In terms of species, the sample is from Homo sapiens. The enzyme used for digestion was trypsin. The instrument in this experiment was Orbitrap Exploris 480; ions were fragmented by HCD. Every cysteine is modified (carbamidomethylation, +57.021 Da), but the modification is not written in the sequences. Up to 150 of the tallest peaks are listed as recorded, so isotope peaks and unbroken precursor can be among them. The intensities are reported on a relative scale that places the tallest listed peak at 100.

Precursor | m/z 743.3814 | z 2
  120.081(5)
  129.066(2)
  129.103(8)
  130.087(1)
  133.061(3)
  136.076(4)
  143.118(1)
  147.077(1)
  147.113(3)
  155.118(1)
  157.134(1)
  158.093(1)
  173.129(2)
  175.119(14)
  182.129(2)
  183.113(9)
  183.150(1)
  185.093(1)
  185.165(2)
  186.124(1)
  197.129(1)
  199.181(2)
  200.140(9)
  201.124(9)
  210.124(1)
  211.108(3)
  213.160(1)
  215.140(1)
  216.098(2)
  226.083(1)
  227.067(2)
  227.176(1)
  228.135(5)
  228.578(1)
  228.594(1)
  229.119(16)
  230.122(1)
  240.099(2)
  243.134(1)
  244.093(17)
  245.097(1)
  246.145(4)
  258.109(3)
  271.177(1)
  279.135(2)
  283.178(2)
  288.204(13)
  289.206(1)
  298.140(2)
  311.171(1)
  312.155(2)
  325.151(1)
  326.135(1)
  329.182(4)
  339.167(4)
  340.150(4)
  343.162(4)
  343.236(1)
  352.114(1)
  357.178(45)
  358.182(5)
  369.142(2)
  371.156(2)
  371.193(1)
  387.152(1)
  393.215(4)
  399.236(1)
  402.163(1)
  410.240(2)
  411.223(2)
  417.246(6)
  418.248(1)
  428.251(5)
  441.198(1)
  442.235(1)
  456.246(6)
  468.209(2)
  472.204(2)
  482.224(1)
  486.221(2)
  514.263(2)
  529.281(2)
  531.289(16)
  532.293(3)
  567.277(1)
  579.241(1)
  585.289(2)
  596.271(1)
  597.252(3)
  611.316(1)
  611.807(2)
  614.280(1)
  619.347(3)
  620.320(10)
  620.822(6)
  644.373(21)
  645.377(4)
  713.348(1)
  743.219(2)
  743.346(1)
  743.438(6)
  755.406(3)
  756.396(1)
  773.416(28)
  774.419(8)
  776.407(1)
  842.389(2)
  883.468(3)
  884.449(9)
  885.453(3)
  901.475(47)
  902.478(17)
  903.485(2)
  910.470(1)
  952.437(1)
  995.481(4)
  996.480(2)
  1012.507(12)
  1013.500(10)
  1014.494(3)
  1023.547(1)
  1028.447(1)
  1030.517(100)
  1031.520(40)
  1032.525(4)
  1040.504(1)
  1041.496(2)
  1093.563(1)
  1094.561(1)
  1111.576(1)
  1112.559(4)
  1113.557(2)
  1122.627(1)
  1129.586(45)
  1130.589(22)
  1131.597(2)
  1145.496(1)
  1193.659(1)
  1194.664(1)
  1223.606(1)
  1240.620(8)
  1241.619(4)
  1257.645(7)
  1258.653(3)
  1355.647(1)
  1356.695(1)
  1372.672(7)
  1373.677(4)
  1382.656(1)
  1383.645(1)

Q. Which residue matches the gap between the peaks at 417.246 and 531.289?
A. A gap of 114.043 fits asparagine (N), residue mass 114.043.

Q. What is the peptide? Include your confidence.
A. LDQVEQELNELR - very strong

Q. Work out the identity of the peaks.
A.
mz,ion
175.119,y1
288.204,y2
417.246,y3
531.289,y4
644.373,y5
773.416,y6
901.475,y7
1030.517,y8
1129.586,y9
1257.645,y10
1372.672,y11
229.119,b2
357.178,b3
456.246,b4
585.289,b5
713.348,b6
842.389,b7
158.093,y1-NH3
271.177,y2-NH3
399.236,y3-H2O
514.263,y4-NH3
755.406,y6-H2O
756.396,y6-NH3
883.468,y7-H2O
884.449,y7-NH3
442.235,y7-H2O²⁺
1012.507,y8-H2O
1111.576,y9-H2O
1112.559,y9-NH3
1240.620,y10-NH3
620.320,y10-H2O²⁺
1355.647,y11-NH3
211.108,b2-H2O
339.167,b3-H2O
340.150,b3-NH3
567.277,b5-H2O
201.124,a2
329.182,a3
428.251,a4
200.140,internal-QV-CO
215.140,internal-EL-CO
216.098,internal-DQ-CO
228.135,internal-QV
240.099,internal-EQ-H2O
243.134,internal-EL
244.093,internal-DQ
258.109,internal-EQ
343.162,internal-DQV
369.142,internal-EQE-H2O
371.193,internal-QEL
387.152,internal-EQE
472.204,internal-DQVE
486.221,internal-VEQE
230.122,b2 isotope
245.097,internal-DQ isotope
289.206,y2 isotope
358.182,b3 isotope
418.248,y3 isotope
532.293,y4 isotope
620.822,y10-H2O²⁺ isotope
645.377,y5 isotope
774.419,y6 isotope
885.453,y7-NH3 isotope
902.478,y7 isotope
903.485,y7 2nd isotope
1031.520,y8 isotope
1032.525,y8 2nd isotope
1113.557,y9-NH3 isotope
1130.589,y9 isotope
1131.597,y9 2nd isotope
1241.619,y10-NH3 isotope
1258.653,y10 isotope
1373.677,y11 isotope

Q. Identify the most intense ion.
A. m/z 1030.517 is due to y8, that is, the last 8 residues (EQELNELR), charge 1+.